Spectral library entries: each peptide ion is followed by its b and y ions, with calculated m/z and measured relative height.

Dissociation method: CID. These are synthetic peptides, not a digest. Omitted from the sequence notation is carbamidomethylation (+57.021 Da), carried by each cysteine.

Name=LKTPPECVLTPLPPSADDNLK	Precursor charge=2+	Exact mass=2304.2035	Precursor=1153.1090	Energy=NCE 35
374.240; 4% (y(3))
489.267; 8% (y(4))
583.806; 8% (y(11)^2)
604.294; 4% (y(5))
666.382; 4% (b(6))
675.331; 4% (y(6))
762.363; 6% (y(7))
859.416; 8% (y(8))
908.979; 2% (b(17)^2)
925.481; 6% (b(8))
933.469; 2% (y(17)^2)
956.468; 100% (y(9))
966.493; 2% (b(18)^2)
1023.514; 10% (b(19)^2)
1038.565; 16% (b(9))
1069.552; 4% (y(10))
1080.056; 2% (b(20)^2)
1096.567; 8% (y(20)^2)
1139.613; 16% (b(10))
1166.605; 43% (y(11))
1267.653; 24% (y(12))
1349.750; 47% (b(12))
1380.737; 12% (y(13))
1446.802; 4% (b(13))
1479.805; 4% (y(14))
1639.836; 6% (y(15))
1816.951; 6% (b(17))
1865.931; 2% (y(17))

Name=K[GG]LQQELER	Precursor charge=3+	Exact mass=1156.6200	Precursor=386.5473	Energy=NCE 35
175.119; 10% (y(1))
209.126; 7% (y(3)^2)
273.648; 2% (y(4)^2)
304.162; 39% (y(2))
306.677; 23% (b(4)^2)
337.677; 16% (y(5)^2)
356.229; 33% (b(2))
371.198; 60% (b(5)^2)
401.706; 11% (y(6)^2)
417.246; 100% (y(3))
427.740; 32% (b(6)^2)
484.288; 21% (b(3))
492.261; 3% (b(7)^2)
546.288; 30% (y(4))
612.346; 7% (b(4))
674.347; 12% (y(5))
741.389; 5% (b(5))

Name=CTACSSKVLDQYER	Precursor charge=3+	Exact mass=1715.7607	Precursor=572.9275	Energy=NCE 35
175.119; 2% (y(1))
234.116; 4% (y(3)^2)
262.086; 8% (b(2))
298.145; 2% (y(4)^2)
304.162; 2% (y(2))
333.123; 5% (b(3))
355.659; 2% (y(5)^2)
398.160; 3% (b(7)^2)
412.201; 3% (y(6)^2)
447.694; 8% (b(8)^2)
461.735; 3% (y(7)^2)
467.225; 7% (y(3))
493.153; 3% (b(4))
504.236; 6% (b(9)^2)
525.783; 2% (y(8)^2)
561.750; 21% (b(10)^2)
595.283; 24% (y(4))
612.815; 20% (y(10)^2)
625.779; 3% (b(11)^2)
667.217; 2% (b(6))
692.830; 38% (y(11)^2)
707.310; 2% (b(12)^2)
710.310; 31% (y(5))
728.348; 100% (y(12)^2)
771.832; 2% (b(13)^2)
778.872; 14% (y(13)^2)
795.312; 5% (b(7))
823.394; 14% (y(6))
894.381; 5% (b(8))
922.463; 4% (y(7))
1007.465; 1% (b(9))

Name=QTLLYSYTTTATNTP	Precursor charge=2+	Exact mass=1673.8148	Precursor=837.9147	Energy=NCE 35
331.161; 3% (y(3))
343.198; 1% (b(3))
432.209; 3% (y(4))
456.282; 4% (b(4))
503.246; 4% (y(5))
604.294; 5% (y(6))
619.345; 10% (b(5))
705.341; 28% (y(7))
706.377; 100% (b(6))
806.389; 17% (y(8))
869.440; 9% (b(7))
969.452; 5% (y(9))
970.488; 8% (b(8))
1056.484; 13% (y(10))
1071.536; 6% (b(9))
1172.583; 9% (b(10))
1219.548; 4% (y(11))
1243.620; 6% (b(11))
1344.668; 3% (b(12))
1458.711; 4% (b(13))
1559.759; 9% (b(14))

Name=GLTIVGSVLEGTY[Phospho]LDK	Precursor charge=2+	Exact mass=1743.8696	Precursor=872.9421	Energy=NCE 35
262.140; 2% (y(2))
272.160; 3% (b(3))
375.224; 7% (y(3))
385.245; 5% (b(4))
484.313; 12% (b(5))
541.334; 4% (b(6))
618.253; 26% (y(4))
628.366; 5% (b(7))
631.289; 1% (y(11)^2)
680.823; 4% (y(12)^2)
719.301; 11% (y(5))
727.435; 17% (b(8))
737.365; 12% (y(13)^2)
776.323; 86% (y(6))
787.889; 11% (y(14)^2)
840.519; 19% (b(9))
844.431; 8% (y(15)^2)
905.365; 27% (y(7))
969.562; 27% (b(10))
1018.449; 100% (y(8))
1026.583; 4% (b(11))
1117.518; 20% (y(9))
1127.631; 11% (b(12))
1204.550; 27% (y(10))
1261.571; 90% (y(11))
1360.640; 30% (y(12))
1370.660; 7% (b(13))
1473.724; 2% (y(13))
1483.744; 7% (b(14))
1598.771; 7% (b(15))

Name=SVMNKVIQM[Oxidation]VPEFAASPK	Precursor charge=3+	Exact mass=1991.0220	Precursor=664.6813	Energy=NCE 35
244.166; 1% (y(2))
331.198; 3% (y(3))
375.195; 1% (y(7)^2)
386.723; 2% (b(7)^2)
402.235; 2% (y(4))
423.721; 21% (y(8)^2)
432.191; 1% (b(4))
450.752; 2% (b(8)^2)
473.272; 3% (y(5))
524.270; 77% (b(9)^2)
560.286; 69% (b(5))
573.804; 29% (b(10)^2)
610.803; 8% (y(11)^2)
620.340; 4% (y(6))
622.331; 3% (b(11)^2)
659.354; 1% (b(6))
686.852; 1% (b(12)^2)
749.383; 4% (y(7))
760.386; 3% (b(13)^2)
772.439; 5% (b(7))
780.926; 2% (y(14)^2)
795.905; 5% (b(14)^2)
831.423; 11% (b(15)^2)
837.948; 7% (y(15)^2)
846.436; 100% (y(8))
874.939; 8% (b(16)^2)
900.497; 3% (b(8))
903.468; 38% (y(16)^2)
923.466; 1% (b(17)^2)
945.504; 4% (y(9))
1047.533; 3% (b(9))
1092.539; 2% (y(10))
1146.601; 8% (b(10))

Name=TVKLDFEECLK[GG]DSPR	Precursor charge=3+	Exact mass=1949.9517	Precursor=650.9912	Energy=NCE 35
201.123; 8% (b(2))
272.172; 21% (y(2))
329.218; 10% (b(3))
352.703; 1% (b(6)^2)
359.204; 70% (y(3))
415.230; 17% (y(6)^2)
417.224; 8% (b(7)^2)
442.302; 14% (b(4))
474.231; 74% (y(4))
481.745; 8% (b(8)^2)
495.245; 45% (y(7)^2)
557.329; 24% (b(5))
559.767; 13% (y(8)^2)
561.760; 13% (b(9)^2)
618.302; 18% (b(10)^2)
624.288; 53% (y(9)^2)
697.822; 32% (y(10)^2)
704.398; 15% (b(6))
716.369; 63% (y(5))
739.371; 33% (b(11)^2)
755.336; 41% (y(11)^2)
796.885; 39% (b(12)^2)
811.878; 41% (y(12)^2)
829.453; 31% (y(6))
833.440; 26% (b(7))
840.401; 18% (b(13)^2)
875.925; 100% (y(13)^2)
888.927; 8% (b(14)^2)
925.459; 6% (y(14)^2)
962.483; 21% (b(8))
989.483; 14% (y(7))
1118.526; 7% (y(8))
1122.514; 9% (b(9))
1235.598; 8% (b(10))
1247.568; 1% (y(9))

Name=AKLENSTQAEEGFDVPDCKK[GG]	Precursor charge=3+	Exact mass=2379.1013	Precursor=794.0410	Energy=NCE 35
261.156; 1% (y(1))
381.184; 15% (y(5)^2)
389.251; 1% (y(2))
430.718; 5% (y(6)^2)
442.266; 1% (b(4))
549.281; 8% (y(3))
556.309; 1% (b(5))
590.277; 2% (y(9)^2)
601.288; 2% (b(11)^2)
629.799; 5% (b(12)^2)
643.341; 1% (b(6))
654.798; 1% (y(10)^2)
664.308; 3% (y(4))
703.333; 3% (b(13)^2)
719.319; 3% (y(11)^2)
744.389; 2% (b(7))
754.838; 3% (y(12)^2)
760.847; 2% (b(14)^2)
761.361; 100% (y(5))
810.381; 7% (b(15)^2)
860.429; 7% (y(6))
869.391; 1% (y(14)^2)
872.447; 4% (b(8))
916.421; 2% (b(17)^2)
943.484; 3% (b(9))
969.929; 3% (y(16)^2)
975.456; 9% (y(7))
1034.450; 3% (y(17)^2)
1060.484; 2% (b(19)^2)
1072.527; 3% (b(10))
1090.992; 8% (y(18)^2)
1122.525; 1% (y(8))
1179.546; 2% (y(9))
1201.570; 3% (b(11))
1258.591; 2% (b(12))
1520.686; 2% (b(14))
1619.755; 4% (b(15))

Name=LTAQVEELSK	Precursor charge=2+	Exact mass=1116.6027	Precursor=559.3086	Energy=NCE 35
215.139; 20% (b(2))
234.145; 8% (y(2))
286.176; 1% (b(3))
303.161; 3% (y(5)^2)
347.229; 6% (y(3))
414.235; 13% (b(4))
416.724; 4% (y(7)^2)
452.243; 29% (y(8)^2)
476.271; 13% (y(4))
502.767; 13% (y(9)^2)
513.303; 18% (b(5))
605.314; 47% (y(5))
642.346; 7% (b(6))
704.383; 47% (y(6))
771.388; 6% (b(7))
832.441; 30% (y(7))
884.472; 9% (b(8))
903.478; 100% (y(8))
971.504; 6% (b(9))
1004.526; 9% (y(9))

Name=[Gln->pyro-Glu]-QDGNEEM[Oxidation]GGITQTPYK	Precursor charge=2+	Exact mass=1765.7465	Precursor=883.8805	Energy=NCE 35
284.088; 1% (b(3))
310.176; 4% (y(2))
398.131; 3% (b(4))
407.229; 38% (y(3))
454.248; 2% (y(8)^2)
482.759; 1% (y(9)^2)
508.277; 71% (y(4))
527.173; 18% (b(5))
556.276; 2% (y(10)^2)
620.798; 4% (y(11)^2)
636.335; 19% (y(5))
656.216; 13% (b(6))
685.319; 6% (y(12)^2)
737.383; 100% (y(6))
742.340; 4% (y(13)^2)
770.851; 4% (y(14)^2)
803.251; 24% (b(7))
850.467; 17% (y(7))
860.273; 9% (b(8))
907.488; 10% (y(8))
917.294; 28% (b(9))
964.510; 40% (y(9))
1030.378; 76% (b(10))
1111.545; 32% (y(10))
1131.426; 18% (b(11))
1240.588; 17% (y(11))
1259.484; 15% (b(12))
1360.532; 51% (b(13))
1369.630; 1% (y(12))
1620.648; 5% (b(15))

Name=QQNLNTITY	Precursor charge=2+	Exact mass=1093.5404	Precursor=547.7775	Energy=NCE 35
182.081; 32% (y(1))
283.129; 95% (y(2))
396.213; 8% (y(3))
484.251; 7% (b(4))
497.261; 12% (y(4))
598.294; 10% (b(5))
611.304; 5% (y(5))
699.342; 10% (b(6))
812.426; 100% (b(7))
913.474; 50% (b(8))

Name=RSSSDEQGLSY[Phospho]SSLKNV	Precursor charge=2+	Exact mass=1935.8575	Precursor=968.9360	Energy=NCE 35
331.172; 3% (b(3))
360.224; 13% (y(3))
418.204; 2% (b(4))
424.181; 7% (b(8)^2)
473.308; 5% (y(4))
480.723; 1% (b(9)^2)
533.231; 41% (b(5))
545.763; 6% (y(9)^2)
560.340; 8% (y(5))
638.303; 2% (y(11)^2)
645.754; 1% (b(11)^2)
647.372; 3% (y(6))
662.274; 13% (b(6))
689.270; 4% (b(12)^2)
702.824; 18% (y(12)^2)
732.786; 17% (b(13)^2)
789.328; 10% (b(14)^2)
790.333; 32% (b(7))
803.853; 1% (y(14)^2)
847.354; 15% (b(8))
853.375; 13% (b(15)^2)
890.402; 12% (y(7))
910.397; 73% (b(16)^2)
960.438; 100% (b(9))
977.434; 4% (y(8))
1047.470; 19% (b(10))
1090.518; 3% (y(9))
1147.539; 22% (y(10))
1290.500; 8% (b(11))
1377.532; 6% (b(12))
1404.641; 22% (y(12))
1464.564; 3% (b(13))
1519.668; 2% (y(13))
1577.648; 28% (b(14))
1693.732; 4% (y(15))
1705.743; 6% (b(15))